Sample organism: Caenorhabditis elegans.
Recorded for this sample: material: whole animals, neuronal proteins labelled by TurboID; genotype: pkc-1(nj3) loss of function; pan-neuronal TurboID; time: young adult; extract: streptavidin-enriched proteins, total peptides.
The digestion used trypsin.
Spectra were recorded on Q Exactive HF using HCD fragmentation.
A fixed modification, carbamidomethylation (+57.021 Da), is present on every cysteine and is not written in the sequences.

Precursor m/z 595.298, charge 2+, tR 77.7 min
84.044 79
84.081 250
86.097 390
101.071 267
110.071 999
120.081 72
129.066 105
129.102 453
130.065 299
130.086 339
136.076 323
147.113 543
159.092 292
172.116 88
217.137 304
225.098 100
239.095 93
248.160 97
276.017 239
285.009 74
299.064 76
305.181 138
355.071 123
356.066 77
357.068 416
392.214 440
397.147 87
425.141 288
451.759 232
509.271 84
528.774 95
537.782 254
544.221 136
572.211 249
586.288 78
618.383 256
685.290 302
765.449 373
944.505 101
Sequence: DGDHFLISGTK
ID confidence: 99%
Other candidates: none
Mods: none
Formula: C52H80N14O18
Cleavages seen: 10 of 10
Organism: Caenorhabditis elegans
Residues the ladder does not order: none
What each peak is:
* 84.081 = Imm-K-NH3
* 86.097 = Imm-L/I
* 110.071 = Imm-H
* 120.081 = Imm-F
* 129.102 = y1-H2O+
* 130.086 = y1-NH3+
* 147.113 = y1+
* 248.160 = y2+
* 305.181 = y3+
* 392.214 = y4+
* 397.147 = a4+
* 425.141 = b4+
* 451.759 = y8++
* 509.271 = y9++
* 528.774 = y10-H2O++
* 537.782 = y10++
* 572.211 = b5+
* 586.288 = precursor-H2O++
* 618.383 = y6+
* 685.290 = b6+
* 765.449 = y7+